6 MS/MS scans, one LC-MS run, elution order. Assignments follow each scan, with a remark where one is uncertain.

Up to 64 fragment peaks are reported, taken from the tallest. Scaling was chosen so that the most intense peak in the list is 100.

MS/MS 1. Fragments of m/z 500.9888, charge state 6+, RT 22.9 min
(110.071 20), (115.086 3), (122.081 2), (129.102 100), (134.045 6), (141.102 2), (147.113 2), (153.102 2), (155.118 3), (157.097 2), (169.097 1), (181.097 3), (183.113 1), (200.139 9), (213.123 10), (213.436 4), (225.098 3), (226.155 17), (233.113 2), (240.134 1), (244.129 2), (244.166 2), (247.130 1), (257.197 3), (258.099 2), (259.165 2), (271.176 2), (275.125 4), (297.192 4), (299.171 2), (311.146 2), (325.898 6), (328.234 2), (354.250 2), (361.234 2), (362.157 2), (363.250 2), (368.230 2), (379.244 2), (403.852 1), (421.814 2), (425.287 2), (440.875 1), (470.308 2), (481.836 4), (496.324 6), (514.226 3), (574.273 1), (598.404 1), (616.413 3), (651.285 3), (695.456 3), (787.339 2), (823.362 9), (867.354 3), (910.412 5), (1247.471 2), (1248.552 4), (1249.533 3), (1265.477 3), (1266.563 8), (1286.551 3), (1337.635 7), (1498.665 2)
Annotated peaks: -
Proposed sequence: unassigned
Observed mass: 2999.889 Da

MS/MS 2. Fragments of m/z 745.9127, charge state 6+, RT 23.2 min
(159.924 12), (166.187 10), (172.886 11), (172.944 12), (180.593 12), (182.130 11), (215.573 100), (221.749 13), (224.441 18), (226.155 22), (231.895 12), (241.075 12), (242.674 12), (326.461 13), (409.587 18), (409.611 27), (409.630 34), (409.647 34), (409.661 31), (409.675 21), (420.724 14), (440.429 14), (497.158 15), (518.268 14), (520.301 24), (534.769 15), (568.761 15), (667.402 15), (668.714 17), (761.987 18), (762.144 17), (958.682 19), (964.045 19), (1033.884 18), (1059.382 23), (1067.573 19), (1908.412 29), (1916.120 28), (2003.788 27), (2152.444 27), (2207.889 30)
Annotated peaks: -
Proposed sequence: unassigned
Observed mass: 4469.433 Da

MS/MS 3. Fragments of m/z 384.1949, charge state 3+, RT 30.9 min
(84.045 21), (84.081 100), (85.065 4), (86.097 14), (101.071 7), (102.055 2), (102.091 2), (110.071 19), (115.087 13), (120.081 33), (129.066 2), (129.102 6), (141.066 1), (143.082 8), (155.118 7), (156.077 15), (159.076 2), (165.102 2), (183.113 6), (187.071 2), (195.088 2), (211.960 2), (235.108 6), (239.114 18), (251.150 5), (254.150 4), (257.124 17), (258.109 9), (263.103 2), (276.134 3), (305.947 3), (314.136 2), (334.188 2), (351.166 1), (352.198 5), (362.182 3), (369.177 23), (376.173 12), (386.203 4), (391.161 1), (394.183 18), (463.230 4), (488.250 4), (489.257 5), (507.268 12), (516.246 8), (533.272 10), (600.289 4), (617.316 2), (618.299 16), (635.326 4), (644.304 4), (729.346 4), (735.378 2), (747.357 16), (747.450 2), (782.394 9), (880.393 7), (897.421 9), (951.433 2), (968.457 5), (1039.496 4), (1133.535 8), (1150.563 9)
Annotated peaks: -
Proposed sequence: unassigned
Observed mass: 1149.563 Da

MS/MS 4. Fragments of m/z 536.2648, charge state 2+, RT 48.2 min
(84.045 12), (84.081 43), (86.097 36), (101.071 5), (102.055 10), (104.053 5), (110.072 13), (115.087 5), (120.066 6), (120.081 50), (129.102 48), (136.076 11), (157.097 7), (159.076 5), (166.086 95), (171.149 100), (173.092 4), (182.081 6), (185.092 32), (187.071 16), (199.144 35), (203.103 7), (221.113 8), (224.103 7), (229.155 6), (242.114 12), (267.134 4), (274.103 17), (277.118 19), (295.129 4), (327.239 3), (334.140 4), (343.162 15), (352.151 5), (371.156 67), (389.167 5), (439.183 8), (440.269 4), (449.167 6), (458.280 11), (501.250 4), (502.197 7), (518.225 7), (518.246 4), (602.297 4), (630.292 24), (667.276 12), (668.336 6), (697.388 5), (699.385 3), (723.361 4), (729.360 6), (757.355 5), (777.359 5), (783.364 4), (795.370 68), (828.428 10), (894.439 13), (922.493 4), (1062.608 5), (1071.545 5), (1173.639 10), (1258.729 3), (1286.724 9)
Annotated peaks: -
Proposed sequence: no reliable match
Observed mass: 1070.515 Da

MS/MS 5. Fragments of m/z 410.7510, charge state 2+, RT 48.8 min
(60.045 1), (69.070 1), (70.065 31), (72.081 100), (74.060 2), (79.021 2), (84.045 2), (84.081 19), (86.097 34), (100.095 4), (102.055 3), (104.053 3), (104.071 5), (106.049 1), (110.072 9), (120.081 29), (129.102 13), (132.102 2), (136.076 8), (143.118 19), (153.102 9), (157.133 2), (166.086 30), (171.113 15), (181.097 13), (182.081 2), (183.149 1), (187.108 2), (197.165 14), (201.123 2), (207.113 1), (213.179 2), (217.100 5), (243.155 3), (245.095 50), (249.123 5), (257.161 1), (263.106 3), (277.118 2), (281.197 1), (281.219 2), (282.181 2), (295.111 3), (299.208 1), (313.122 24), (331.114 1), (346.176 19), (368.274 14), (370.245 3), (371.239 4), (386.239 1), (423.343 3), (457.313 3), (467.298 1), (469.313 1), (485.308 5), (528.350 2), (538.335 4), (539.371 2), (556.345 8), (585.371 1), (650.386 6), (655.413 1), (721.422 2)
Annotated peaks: {"y1": 166.086, "y6": 650.386, "y7": 721.422, "b2": 171.113, "b5": 469.313, "b6": 556.345, "b7": 655.413, "b2-H2O": 153.102, "b6-H2O": 538.335, "a2": 143.118, "a6": 528.350, "internal-SV": 187.108, "internal-LS": 201.123, "internal-AGK": 257.161, "internal-GKL": 299.208, "internal-AGKL": 370.245, "internal-GKLS": 386.239, "imm S": 60.045, "imm V": 72.081, "imm K-NH3": 84.081, "imm L/I": 86.097, "imm F": 120.081}
Proposed sequence: VAGKLSVF [0.85]
Modifications: none
Cleavages seen: 5 of 7
Observed mass: 819.487 Da

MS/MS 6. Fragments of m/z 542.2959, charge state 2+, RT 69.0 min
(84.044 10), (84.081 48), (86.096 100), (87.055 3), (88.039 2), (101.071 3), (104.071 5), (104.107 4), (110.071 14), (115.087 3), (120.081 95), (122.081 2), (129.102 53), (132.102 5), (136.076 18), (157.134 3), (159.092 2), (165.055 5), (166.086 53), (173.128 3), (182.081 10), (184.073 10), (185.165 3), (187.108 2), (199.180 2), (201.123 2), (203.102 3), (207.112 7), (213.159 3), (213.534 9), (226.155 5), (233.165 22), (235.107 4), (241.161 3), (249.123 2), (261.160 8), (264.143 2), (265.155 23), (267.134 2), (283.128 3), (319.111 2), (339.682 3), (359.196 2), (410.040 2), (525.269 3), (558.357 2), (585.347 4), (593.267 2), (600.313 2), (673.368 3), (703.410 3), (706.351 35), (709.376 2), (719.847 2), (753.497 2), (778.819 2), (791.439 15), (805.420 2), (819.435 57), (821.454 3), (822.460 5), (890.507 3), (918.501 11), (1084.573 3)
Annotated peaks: {"y1": 166.086, "y2": 265.155, "b5": 593.267, "b6": 706.351, "b7": 819.435, "b8": 918.501, "a7": 791.439, "a8": 890.507, "internal-IV-CO": 185.165, "internal-IV": 213.159, "imm L/I": 86.096, "imm D": 88.039, "imm F": 120.081, "imm Y": 136.076}
Proposed sequence: SARDYLIVF [0.70]
Observed mass: 1082.577 Da

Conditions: Species in the dataset: Homo sapiens and Human immunodeficiency virus 1. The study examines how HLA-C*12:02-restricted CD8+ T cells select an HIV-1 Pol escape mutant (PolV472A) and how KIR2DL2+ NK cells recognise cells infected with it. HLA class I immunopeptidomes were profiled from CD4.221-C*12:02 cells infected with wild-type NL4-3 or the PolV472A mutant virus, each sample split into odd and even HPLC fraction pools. HLA class I-peptide complexes immunoprecipitated with W6/32 from infected cells, acid-eluted, RP-HPLC pre-fractionated into odd/even pools; nanoLC C18 60 min gradient, Q Exactive HF-X DDA, HCD. Sample details: strain: CD4.221-C*12:02; material: B lymphoblastoid cells; treatment: HIV-1 NL4-3 PolV472A infection; genotype: virus Pol V472A mutant; time: 3 days post infection; extract: HLA class I peptides (W6/32 immunoprecipitation); fraction: even fraction pool. The peptides were analyzed without enzymatic digestion.